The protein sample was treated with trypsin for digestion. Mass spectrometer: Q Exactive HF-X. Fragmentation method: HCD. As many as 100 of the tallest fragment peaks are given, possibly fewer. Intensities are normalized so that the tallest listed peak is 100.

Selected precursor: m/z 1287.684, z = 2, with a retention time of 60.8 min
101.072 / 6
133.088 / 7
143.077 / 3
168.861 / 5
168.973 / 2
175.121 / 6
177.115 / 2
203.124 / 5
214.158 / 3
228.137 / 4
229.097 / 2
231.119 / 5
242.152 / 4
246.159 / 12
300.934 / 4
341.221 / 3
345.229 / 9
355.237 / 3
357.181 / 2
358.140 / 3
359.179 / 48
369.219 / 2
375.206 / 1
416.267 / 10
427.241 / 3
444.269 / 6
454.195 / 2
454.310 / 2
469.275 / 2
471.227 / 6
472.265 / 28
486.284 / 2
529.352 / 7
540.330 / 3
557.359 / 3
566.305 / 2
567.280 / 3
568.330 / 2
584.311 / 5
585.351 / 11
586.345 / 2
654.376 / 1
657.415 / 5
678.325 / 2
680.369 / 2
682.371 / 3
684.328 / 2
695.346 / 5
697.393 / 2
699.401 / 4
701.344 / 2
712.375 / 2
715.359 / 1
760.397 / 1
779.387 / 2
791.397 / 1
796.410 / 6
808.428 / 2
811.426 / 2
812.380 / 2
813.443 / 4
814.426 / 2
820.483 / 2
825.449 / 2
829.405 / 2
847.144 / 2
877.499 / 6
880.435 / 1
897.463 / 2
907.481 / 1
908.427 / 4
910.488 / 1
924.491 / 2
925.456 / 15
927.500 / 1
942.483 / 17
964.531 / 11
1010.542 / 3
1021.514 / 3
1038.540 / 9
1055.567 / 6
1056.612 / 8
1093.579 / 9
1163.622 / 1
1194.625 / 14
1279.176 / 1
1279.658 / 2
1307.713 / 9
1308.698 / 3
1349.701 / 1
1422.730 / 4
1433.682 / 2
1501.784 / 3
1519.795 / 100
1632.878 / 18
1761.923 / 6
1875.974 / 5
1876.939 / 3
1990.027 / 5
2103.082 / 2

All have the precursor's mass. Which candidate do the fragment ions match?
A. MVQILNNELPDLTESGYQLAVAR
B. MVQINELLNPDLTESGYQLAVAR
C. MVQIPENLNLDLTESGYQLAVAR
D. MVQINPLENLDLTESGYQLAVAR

Option A, MVQILNNELPDLTESGYQLAVAR. Count of matched b and y ions: 27 for A, 20 for B, 18 for C and 17 for D.

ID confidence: 0.99
Identified fragments: 1519.80 y14; 359.18 b3; 472.27 b4; 1632.88 y15; 942.48 b8; 925.46 b8-NH3; 1194.63 y11; 246.16 y2; 964.53 y9; 585.35 b5; 416.27 y4; 1093.58 y10; 345.23 y3; 1307.71 y12; 1038.54 b9-NH3; 529.35 y5; 471.23 int(LNNE); 175.12 y1; 796.41 b7-NH3; 1055.57 b9; 877.50 y8; 1761.92 y16; 101.07 imm. Q; 444.27 a4; 231.12 b2; 657.42 y6; 1875.97 y17; 203.12 a2; 1990.03 y18; 813.44 b7; 242.15 int(QI); 228.14 int(VQ); 1422.73 y13; 699.40 b6; 1501.78 y14-H2O; 341.22 int(VQI); 355.24 int(QIL); 214.16 int(QI-CO); 557.36 a5; 682.37 b6-NH3; 358.14 int(NNE); 357.18 int(NEL); 820.48 y7; 454.31 int(VQIL); 229.10 int(NN); 808.43 y15-NH3^2; 2103.08 y19; 1163.62 y21-H2O^2; 760.40 y14^2; 1279.18 precursor-NH3^2